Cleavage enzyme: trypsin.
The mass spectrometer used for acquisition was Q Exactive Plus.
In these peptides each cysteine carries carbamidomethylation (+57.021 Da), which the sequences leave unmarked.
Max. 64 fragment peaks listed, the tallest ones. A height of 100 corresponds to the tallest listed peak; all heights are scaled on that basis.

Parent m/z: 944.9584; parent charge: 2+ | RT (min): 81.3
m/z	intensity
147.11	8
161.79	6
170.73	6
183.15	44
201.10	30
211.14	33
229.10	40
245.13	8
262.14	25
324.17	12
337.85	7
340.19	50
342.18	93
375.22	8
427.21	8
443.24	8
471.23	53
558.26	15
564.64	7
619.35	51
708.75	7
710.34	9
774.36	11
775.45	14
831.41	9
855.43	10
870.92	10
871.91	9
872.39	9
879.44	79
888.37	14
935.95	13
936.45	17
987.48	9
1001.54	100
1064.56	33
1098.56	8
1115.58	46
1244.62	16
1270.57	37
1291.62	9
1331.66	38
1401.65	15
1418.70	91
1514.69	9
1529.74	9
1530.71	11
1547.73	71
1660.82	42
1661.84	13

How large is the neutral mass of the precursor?
Take the m/z, subtract 1.00728, multiply what remains by 2, and you get 1887.902 Da.

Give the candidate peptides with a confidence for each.
MPIESSENPERPFLDK (99%)

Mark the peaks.
147.11: y1 +K, 262.14: y2 +D, 375.22: y3 +L, 619.35: y5 +PF, 775.45: y6 +R, 1001.54: y8 +PE, 1115.58: y9 +N, 1244.62: y10 +E, 1331.66: y11 +S, 1418.70: y12 +S, 1547.73: y13 +E, 774.36: y13++, 1660.82: y14 +I, 879.44: y15++ +P, 229.10: b2 +MP, 342.18: b3 +I, 471.23: b4 +E, 558.26: b5 +S, 888.37: b8 +SEN, 1270.57: b11 +PER, 1514.69: b13 +PF, 871.91: b15++ +LD, 1098.56: y9-NH3, 1401.65: y12-NH3, 1529.74: y13-H2O, 1530.71: y13-NH3, 870.92: y15-NH3++, 324.17: b3-H2O, 201.10: a2, 935.95: prec-H2O++, 936.45: prec-NH3++, 183.15: internal-PI-CO, 211.14: internal-PI, 245.13: internal-PF, 340.19: internal-PIE